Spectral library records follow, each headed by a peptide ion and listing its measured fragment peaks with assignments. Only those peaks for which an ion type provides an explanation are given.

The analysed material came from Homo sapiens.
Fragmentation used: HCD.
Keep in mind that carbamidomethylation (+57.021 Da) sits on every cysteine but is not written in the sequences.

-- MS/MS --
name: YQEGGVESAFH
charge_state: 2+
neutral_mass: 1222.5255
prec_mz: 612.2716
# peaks
101.071 (7)(immonium Q)  102.055 (5)(immonium E)  110.072 (29)(immonium H)  120.081 (14)(immonium F)  136.076 (100)(immonium Y)  156.077 (31)(y1)  230.114 (4)(int QE-28)  258.109 (4)(int QE)  264.134 (3)(a2)  275.102 (12)(b2-17)
285.134 (3)(y2-18)  292.129 (24)(b2)  303.145 (15)(y2)  374.181 (5)(y3)  461.216 (9)(y4)  521.732 (7)(y10-18^2+)  572.246 (3)(y5-18)  590.257 (9)(y5)  746.348 (3)(y7)  803.362 (13)(y8)
914.400 (7)(y9-18)  932.411 (18)(y9)  1043.439 (5)(y10-17)
Confidence: 0.99